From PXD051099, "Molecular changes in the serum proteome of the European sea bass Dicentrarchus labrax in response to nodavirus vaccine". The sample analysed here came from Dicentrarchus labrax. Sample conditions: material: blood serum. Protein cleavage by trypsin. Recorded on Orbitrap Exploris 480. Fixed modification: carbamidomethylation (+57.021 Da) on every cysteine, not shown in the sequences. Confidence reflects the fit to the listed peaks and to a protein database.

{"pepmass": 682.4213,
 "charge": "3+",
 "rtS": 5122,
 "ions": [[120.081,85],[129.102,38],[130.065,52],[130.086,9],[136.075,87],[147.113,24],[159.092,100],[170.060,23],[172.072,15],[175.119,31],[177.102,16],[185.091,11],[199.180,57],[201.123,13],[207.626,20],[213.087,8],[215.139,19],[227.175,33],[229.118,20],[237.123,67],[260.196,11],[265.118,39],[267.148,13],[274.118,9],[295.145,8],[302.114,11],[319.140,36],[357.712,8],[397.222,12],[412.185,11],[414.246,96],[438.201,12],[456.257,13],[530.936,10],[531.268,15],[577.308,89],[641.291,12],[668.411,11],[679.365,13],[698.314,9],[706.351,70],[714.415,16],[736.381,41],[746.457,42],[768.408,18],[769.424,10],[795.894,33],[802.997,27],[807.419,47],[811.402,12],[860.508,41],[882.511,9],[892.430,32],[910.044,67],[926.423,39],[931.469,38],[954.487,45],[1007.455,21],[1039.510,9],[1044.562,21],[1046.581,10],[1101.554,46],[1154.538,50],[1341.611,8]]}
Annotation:
| m/z | ion |
|---|---|
| 175.119 | y1 +R |
| 456.257 | y4 +PPS |
| 668.411 | y6 +VL |
| 746.457 | y14(2+) |
| 802.997 | y15(2+) +L |
| 860.508 | y16(2+) +D |
| 910.044 | y17(2+) +V |
| 227.175 | b2 +LI |
| 199.180 | a2 |
Best match: LIVDLGVVRPTLTVLPPSR (prob. 0.90)
Theoretical neutral mass: 2044.2408 Da
Mass error: +0.6 ppm
Explained intensity: 17%
Bonds covered: 7 of 18
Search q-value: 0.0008
Measured neutral mass: 2044.242 Da
Stretches of unproven order: G6-T13, V14-L15, P16-S18
Further peaks fit a co-eluting peptide: KYSFDGLDLDWEYPAAR (3+), giving y4 414.246, y5 577.308, b5 641.291, b6 698.314, y6 706.351, b7 811.402, y7 892.430, b8 926.423, y8 1007.455, b9 1039.510, b10 1154.538